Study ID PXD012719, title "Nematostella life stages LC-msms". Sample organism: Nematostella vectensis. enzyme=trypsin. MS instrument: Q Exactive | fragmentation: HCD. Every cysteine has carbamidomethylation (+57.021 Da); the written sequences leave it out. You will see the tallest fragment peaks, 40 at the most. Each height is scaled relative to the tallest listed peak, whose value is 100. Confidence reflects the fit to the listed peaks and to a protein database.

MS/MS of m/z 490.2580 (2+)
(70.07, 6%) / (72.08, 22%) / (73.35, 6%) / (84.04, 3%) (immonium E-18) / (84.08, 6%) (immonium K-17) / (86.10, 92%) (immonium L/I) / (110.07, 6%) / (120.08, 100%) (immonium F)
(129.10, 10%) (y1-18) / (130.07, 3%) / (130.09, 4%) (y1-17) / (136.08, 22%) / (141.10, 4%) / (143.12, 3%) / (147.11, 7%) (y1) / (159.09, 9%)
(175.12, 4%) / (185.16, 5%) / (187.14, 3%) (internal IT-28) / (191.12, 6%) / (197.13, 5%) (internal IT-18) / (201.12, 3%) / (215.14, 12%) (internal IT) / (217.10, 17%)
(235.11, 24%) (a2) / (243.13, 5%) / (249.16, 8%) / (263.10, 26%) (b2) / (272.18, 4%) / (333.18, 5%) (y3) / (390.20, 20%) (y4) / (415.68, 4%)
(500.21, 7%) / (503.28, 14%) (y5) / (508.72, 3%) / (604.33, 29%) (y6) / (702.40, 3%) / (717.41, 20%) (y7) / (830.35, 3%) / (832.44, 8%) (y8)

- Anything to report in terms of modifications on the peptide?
  No modification to report.

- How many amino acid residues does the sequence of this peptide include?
  It has 9 residues.

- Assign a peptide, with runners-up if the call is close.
  FDITIGGEK (confidence 99%)

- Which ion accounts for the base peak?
  The signal at m/z 120.08 is annotated immonium F: the immonium ion of phenylalanine.

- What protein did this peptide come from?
  Peptidyl-prolyl cis-trans isomerase (NEMVEDRAFT_v1g191841, A7SNV5), residues 31 to 39.

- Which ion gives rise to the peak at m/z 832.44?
  m/z 832.44 represents y8, namely the last 8 residues (DITIGGEK), charge 1+.

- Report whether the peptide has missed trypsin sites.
  No.